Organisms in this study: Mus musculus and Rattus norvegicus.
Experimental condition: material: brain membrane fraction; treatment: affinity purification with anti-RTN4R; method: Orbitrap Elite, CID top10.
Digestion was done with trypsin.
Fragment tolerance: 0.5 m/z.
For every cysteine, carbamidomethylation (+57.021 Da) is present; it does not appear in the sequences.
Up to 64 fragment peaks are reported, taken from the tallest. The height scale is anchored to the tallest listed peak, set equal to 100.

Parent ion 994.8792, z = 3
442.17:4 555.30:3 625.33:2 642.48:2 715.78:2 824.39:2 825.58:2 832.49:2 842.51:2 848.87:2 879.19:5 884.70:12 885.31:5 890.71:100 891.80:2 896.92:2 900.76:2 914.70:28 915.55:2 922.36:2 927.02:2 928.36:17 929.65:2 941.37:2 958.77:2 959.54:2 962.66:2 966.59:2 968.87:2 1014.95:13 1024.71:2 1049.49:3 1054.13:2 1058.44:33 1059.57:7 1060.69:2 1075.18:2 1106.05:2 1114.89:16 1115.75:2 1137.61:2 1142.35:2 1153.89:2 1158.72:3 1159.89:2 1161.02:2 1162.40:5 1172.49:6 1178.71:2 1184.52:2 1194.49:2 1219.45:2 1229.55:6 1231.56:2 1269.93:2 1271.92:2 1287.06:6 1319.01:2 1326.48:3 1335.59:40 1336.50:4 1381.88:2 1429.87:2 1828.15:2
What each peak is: {"1158.72": "y10+", "1271.92": "y11+ +L", "1429.87": "y13+ +AS", "914.70": "y17++", "1014.95": "y19++ +SL", "1058.44": "y20++ +S", "1114.89": "y21++ +L", "1172.49": "y22++ +D", "1229.55": "y23++ +N", "1287.06": "y24++ +D", "890.71": "y25+++ +P", "928.36": "y26+++ +I", "884.70": "y25-H2O+++", "1335.59": "y25++ or b13-H2O+", "1159.89": "y10+ 13C"}
Sequences that fit:
1) LSIPDNDLSSLPTSIASLVNLKELDISK [99%]
Chemical formula: C131H224N32O46
Calculated mass: 2981.6172 Da
Precursor mass error: -0.5 ppm
Matched intensity: 72%
Bond coverage: 12 of 27